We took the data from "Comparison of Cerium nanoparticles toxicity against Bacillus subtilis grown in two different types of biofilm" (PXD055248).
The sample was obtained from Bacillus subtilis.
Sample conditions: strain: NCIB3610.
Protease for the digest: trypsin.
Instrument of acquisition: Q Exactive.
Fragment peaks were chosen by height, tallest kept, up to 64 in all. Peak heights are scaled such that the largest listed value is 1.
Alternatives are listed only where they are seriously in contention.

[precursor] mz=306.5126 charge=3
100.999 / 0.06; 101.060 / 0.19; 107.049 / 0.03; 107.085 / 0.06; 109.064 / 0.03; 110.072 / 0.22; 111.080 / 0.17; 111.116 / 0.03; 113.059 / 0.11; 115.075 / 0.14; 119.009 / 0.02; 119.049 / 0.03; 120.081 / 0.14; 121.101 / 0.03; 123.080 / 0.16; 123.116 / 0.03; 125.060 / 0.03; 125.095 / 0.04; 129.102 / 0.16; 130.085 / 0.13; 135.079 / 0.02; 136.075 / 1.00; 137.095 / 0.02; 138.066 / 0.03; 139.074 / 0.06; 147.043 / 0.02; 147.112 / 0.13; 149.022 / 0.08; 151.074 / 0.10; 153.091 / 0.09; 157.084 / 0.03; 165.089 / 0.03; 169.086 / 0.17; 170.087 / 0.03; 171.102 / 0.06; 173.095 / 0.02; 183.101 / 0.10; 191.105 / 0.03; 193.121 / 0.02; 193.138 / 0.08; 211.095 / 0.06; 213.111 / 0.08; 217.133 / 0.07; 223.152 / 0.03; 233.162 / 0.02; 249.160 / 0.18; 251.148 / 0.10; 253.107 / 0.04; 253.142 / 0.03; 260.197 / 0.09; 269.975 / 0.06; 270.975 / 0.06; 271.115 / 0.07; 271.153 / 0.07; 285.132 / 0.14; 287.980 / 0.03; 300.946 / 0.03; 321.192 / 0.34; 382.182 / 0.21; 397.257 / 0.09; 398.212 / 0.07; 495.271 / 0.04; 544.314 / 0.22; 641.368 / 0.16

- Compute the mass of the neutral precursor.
  916.516 Da, from (m/z − 1.00728) × 3.

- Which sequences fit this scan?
    IYPFHIK [near certain]

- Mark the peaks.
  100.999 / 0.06 n/a; 101.060 / 0.19 n/a; 107.049 / 0.03 n/a; 107.085 / 0.06 n/a; 109.064 / 0.03 n/a; 110.072 / 0.22 imm H; 111.080 / 0.17 n/a; 111.116 / 0.03 n/a; 113.059 / 0.11 n/a; 115.075 / 0.14 n/a; 119.009 / 0.02 n/a; 119.049 / 0.03 n/a; 120.081 / 0.14 imm F; 121.101 / 0.03 n/a; 123.080 / 0.16 n/a; 123.116 / 0.03 n/a; 125.060 / 0.03 n/a; 125.095 / 0.04 n/a; 129.102 / 0.16 y(1)-H2O; 130.085 / 0.13 y(1)-NH3; 135.079 / 0.02 n/a; 136.075 / 1.00 imm Y; 137.095 / 0.02 n/a; 138.066 / 0.03 n/a; 139.074 / 0.06 n/a; 147.043 / 0.02 n/a; 147.112 / 0.13 y(1); 149.022 / 0.08 n/a; 151.074 / 0.10 n/a; 153.091 / 0.09 n/a; 157.084 / 0.03 n/a; 165.089 / 0.03 n/a; 169.086 / 0.17 n/a; 170.087 / 0.03 n/a; 171.102 / 0.06 n/a; 173.095 / 0.02 n/a; 183.101 / 0.10 n/a; 191.105 / 0.03 n/a; 193.121 / 0.02 n/a; 193.138 / 0.08 n/a; 211.095 / 0.06 n/a; 213.111 / 0.08 n/a; 217.133 / 0.07 n/a; 223.152 / 0.03 int(HI-CO); 233.162 / 0.02 n/a; 249.160 / 0.18 a(2); 251.148 / 0.10 int(HI); 253.107 / 0.04 n/a; 253.142 / 0.03 n/a; 260.197 / 0.09 y(2); 269.975 / 0.06 n/a; 270.975 / 0.06 n/a; 271.115 / 0.07 n/a; 271.153 / 0.07 n/a; 285.132 / 0.14 int(FH); 287.980 / 0.03 n/a; 300.946 / 0.03 n/a; 321.192 / 0.34 y(5)(2+); 382.182 / 0.21 n/a; 397.257 / 0.09 y(3); 398.212 / 0.07 n/a; 495.271 / 0.04 int(PFHI); 544.314 / 0.22 y(4); 641.368 / 0.16 y(5)

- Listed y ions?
  y1, y2, y3, y4 and y5.

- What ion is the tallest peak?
  m/z 136.075 is labelled imm Y, which refers to the immonium ion of tyrosine.

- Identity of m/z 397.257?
  It is y(3) at m/z 397.257: the last 3 residues (HIK), charge 1+.